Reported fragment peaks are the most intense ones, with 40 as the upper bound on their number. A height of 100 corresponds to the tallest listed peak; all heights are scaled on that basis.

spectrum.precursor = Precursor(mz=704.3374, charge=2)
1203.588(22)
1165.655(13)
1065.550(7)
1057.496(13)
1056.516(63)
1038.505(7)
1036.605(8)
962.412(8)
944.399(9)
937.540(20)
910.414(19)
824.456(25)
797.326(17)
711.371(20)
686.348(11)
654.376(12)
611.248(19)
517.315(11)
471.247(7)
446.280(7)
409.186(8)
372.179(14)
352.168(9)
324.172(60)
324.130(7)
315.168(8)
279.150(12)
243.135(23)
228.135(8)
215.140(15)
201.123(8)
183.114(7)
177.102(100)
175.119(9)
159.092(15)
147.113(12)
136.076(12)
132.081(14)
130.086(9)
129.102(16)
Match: [Carbamidomethyl]-FFGTEDHAWIK - 0.80
Measured neutral mass: 1406.660 Da
Peak labels:
y1: 147.113
y3: 446.280
y4: 517.315
y5: 654.376
y9: 1056.516
y10: 1203.588
b2: 352.168
b3: 409.186
b8: 962.412
y1-H2O: 129.102
y1-NH3: 130.086
y9-H2O: 1038.505
b8-H2O: 944.399
a1: 177.102
a2: 324.172
internal DHA: 324.130
W immonium: 159.092

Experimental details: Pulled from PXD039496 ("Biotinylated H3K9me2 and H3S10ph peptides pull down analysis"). Species sampled: Mus musculus. Sample conditions: strain: EGFP-SSC cell line; material: spermatogonial stem cell lysate; treatment: H3S10ph peptide bait; time: 48 h differentiation co-culture; extract: biotin-streptavidin peptide pull-down, on-bead digest. Cleavage enzyme: trypsin. Measurements were performed with Orbitrap Fusion Lumos as the instrument. The software merged each recognised isotope cluster into one peak at charge 1.